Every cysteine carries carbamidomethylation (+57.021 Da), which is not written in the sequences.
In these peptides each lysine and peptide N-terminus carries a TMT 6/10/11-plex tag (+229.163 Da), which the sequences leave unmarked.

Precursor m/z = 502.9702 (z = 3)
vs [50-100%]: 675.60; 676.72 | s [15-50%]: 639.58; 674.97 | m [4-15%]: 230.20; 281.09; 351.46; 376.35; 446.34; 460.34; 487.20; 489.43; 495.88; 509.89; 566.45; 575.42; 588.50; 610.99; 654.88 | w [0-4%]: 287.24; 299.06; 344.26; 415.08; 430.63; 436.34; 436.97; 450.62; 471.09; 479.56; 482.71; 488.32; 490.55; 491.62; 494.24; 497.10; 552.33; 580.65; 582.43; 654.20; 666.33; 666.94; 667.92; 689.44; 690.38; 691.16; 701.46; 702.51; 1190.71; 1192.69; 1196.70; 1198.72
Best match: IADFQDVLK (0.95)
Backbone bonds with an ion: 3 of 8
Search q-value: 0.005
Taxon: Homo sapiens
Neutral mass: 1505.889 Da
Annotation: 376.35 y1+, 460.34 b6++, 489.43 y2+, 490.55 y2+ isotope, 509.89 b7++, 566.45 b8++, 588.50 y3+

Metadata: Biological source: Homo sapiens. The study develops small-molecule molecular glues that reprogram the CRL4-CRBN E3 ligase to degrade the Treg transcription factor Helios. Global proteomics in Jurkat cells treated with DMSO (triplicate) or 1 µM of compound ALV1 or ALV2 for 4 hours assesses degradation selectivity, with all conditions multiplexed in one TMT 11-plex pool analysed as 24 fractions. Conditions of this sample: run type: fraction series; strain: Jurkat; material: cells; health: T-cell acute lymphoblastic leukemia cell line; time: 4 hours; tmt channels: vehicle (DMSO) x3, ALV1 1 µM, ALV2 1 µM; fraction: 8. Cleaved with trypsin. Acquired on Orbitrap Fusion Lumos with CID. MS2 resolution: low (0.5 m/z tolerance).